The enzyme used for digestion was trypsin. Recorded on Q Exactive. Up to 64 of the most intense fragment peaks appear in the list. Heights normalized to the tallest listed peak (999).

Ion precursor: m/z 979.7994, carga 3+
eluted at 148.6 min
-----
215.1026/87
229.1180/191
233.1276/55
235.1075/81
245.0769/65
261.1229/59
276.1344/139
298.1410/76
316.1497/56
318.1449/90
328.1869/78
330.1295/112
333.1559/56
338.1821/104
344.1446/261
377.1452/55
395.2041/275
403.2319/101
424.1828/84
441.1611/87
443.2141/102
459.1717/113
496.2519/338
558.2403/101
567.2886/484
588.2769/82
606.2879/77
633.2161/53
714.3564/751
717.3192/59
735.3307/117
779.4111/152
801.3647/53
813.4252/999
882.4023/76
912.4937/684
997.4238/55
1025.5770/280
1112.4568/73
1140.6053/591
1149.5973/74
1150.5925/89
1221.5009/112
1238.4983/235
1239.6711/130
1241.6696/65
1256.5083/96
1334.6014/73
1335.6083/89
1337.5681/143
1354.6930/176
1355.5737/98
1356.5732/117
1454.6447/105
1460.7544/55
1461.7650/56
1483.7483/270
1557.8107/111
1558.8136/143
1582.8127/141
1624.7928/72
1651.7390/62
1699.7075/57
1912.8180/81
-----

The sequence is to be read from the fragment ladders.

For precursor m/z 979.7994 and charge 3+: neutral mass 2936.376 Da.

y ladder as read from the C-terminus, with water plus a proton (19.018) as the base:
y2 338.1821: +319.1643 = a gap that may be R + Y (this step gives no order)
y3 395.2041: +57.0220 = G
y4 496.2519: +101.0478 = T
y5 567.2886: +71.0367 = A
y6 714.3564: +147.0678 = F
y7 813.4252: +99.0688 = V
y8 912.4937: +99.0685 = V
y9 1025.5770: +113.0833 = L/I
y10 1140.6053: +115.0283 = D
y11 1239.6711: +99.0658 = V
y12 1354.6930: +115.0219 = D
y13 1483.7483: +129.0553 = E
y14 1582.8127: +99.0644 = V
Gap from the last y ion to MH+: 1354.57 = a gap of unknown composition

In the b series, reading runs from the N-terminus and begins at a proton (1.007):
b2 276.1344: +275.1271 = a gap that may be F + Q, or K + M(+15.99) (this step gives no order)
b3 333.1559: +57.0215 = G
b 606.2879: +273.1320 = a gap that may be C(+57.02) + L/I (this step gives no order)
b 735.3307: +129.0428 = E
b 882.4023: +147.0716 = F
b 997.4238: +115.0215 = D
b 1112.4568: +115.0330 = D
b 1256.5083: +144.0515 = a gap that may be G + S (this step gives no order)
b 1355.5737: +99.0654 = V
b 1454.6447: +99.0710 = V
b 1912.8180: +458.1733 = a gap of unknown composition

Sequence with mass gaps: (275.1271 Da)G(273.1320 Da)EFDD(144.0515 Da)VVEDVDLVVFATG(319.1643 Da). I and L are not distinguished.

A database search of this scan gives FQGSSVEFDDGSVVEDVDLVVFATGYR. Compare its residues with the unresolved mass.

- FQ: calculated 275.127, observed 275.1271
- SSV: calculated 273.132, observed 273.1320
- GS: calculated 144.053, observed 144.0515
- YR: calculated 319.164, observed 319.1643
Peptide mass: 2936.372 Da (calculated).

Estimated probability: 99%
Labelled peaks:
* 813.4252 = y7
* 714.3564 = y6
* 912.4937 = y8
* 1140.6053 = y10
* 567.2886 = y5
* 496.2519 = y4
* 1025.5770 = y9
* 395.2041 = y3
* 1483.7483 = y13
* 344.1446 = VED internal
* 1238.4983 = b12-H2O
* 229.1180 = VE internal
* 1354.6930 = y12
* 1337.5681 = b13-H2O
* 1582.8127 = y14
* 276.1344 = b2
* 1239.6711 = y11
* 735.3307 = b7
* 1356.5732 = b13 isotope
* 459.1717 = EDVD internal
* 330.1295 = DVD internal
* 1454.6447 = b14
* 338.1821 = y2
* 443.2141 = VVED internal
* 1355.5737 = b13
* 1256.5083 = b12
* 215.1026 = DV internal
* 588.2769 = b6-H2O
* 1912.8180 = b18
* 328.1869 = VVE internal
* 606.2879 = b6
* 882.4023 = b8
* 298.1410 = SVE-H2O internal
* 1112.4568 = b10
* 245.0769 = ED internal
* 717.3192 = b7-H2O
* 333.1559 = b3
* 316.1497 = SVE internal
* 997.4238 = b9